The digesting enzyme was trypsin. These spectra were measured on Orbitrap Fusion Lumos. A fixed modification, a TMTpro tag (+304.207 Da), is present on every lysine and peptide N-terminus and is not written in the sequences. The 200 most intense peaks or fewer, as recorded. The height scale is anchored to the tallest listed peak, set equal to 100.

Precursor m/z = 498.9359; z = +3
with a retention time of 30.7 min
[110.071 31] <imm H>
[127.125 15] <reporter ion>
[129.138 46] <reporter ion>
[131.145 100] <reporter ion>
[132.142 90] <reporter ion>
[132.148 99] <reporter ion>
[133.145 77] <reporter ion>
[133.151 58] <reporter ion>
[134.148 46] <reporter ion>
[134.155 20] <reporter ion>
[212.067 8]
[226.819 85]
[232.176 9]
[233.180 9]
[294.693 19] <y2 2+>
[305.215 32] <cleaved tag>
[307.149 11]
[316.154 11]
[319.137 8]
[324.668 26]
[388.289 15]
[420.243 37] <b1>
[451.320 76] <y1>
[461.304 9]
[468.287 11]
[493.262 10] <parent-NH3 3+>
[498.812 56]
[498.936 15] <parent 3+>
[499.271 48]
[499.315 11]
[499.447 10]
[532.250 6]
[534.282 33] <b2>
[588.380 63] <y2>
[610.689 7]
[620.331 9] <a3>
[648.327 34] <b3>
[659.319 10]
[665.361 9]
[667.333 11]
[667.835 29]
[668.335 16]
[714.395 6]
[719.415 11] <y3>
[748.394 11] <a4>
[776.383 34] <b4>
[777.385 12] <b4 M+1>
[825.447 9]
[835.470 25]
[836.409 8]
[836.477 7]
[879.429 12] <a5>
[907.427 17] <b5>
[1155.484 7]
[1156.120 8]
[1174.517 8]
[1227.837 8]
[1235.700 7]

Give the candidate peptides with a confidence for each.
DNNQMHK (confidence 0.99)

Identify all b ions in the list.
b1, b2, b3, b4 and b5.

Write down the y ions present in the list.
y1, y2 and y3.